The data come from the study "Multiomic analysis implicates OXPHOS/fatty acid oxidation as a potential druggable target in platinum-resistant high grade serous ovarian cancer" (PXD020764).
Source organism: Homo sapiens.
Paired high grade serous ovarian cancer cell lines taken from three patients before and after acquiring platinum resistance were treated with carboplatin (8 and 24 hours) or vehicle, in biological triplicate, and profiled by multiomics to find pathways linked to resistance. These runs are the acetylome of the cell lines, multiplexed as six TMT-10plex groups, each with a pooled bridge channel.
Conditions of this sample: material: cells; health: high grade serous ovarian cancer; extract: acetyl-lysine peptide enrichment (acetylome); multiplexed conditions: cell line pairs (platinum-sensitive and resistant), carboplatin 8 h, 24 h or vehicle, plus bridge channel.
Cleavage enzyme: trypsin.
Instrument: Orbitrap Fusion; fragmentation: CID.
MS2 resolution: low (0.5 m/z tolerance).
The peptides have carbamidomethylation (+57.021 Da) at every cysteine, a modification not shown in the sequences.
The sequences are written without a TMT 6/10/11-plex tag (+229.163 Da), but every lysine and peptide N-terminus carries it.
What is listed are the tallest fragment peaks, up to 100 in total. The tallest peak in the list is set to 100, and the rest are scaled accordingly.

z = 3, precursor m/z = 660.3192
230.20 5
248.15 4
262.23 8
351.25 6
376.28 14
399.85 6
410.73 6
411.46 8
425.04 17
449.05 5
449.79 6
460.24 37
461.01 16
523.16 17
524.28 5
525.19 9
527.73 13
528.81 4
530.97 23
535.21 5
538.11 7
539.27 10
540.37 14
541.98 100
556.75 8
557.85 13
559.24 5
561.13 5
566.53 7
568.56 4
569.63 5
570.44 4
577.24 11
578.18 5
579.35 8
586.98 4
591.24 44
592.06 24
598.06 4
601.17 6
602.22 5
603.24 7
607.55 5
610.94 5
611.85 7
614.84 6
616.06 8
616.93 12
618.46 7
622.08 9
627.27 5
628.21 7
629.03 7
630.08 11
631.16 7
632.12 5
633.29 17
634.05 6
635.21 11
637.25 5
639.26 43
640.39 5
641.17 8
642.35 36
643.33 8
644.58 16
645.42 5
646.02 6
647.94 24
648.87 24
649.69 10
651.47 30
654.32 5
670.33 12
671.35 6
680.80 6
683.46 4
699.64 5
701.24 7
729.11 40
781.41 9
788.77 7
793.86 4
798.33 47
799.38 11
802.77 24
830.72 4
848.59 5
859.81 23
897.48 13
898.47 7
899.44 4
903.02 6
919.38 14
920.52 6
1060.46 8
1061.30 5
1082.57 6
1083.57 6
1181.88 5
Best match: HGNYFAYVQM(+15.99)FNSR - almost certain, 99%
Modifications: oxidation on M10
Formula: C87[13C]4H128N23[15N]O24S
Precursor error: -0.0 ppm
Matched intensity: 42%
Bonds covered: 9 of 13
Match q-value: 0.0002
Species: Homo sapiens
Measured neutral mass: 1977.936 Da
Assigned peaks: {"376.28": "y3", "425.04": "b5++", "460.24": "b6++", "523.16": "y4", "524.28": "y4 iso1", "530.97": "y8++", "541.98": "b7++", "591.24": "b8++", "670.33": "y5", "671.35": "y5 iso1", "701.24": "b4", "729.11": "b10++", "798.33": "y6", "799.38": "y6 iso1", "802.77": "b11++", "859.81": "b12++", "897.48": "y7", "898.47": "y7 iso1", "919.38": "b6", "920.52": "b6 iso1", "1060.46": "y8", "1061.30": "y8 iso1", "1082.57": "b7"}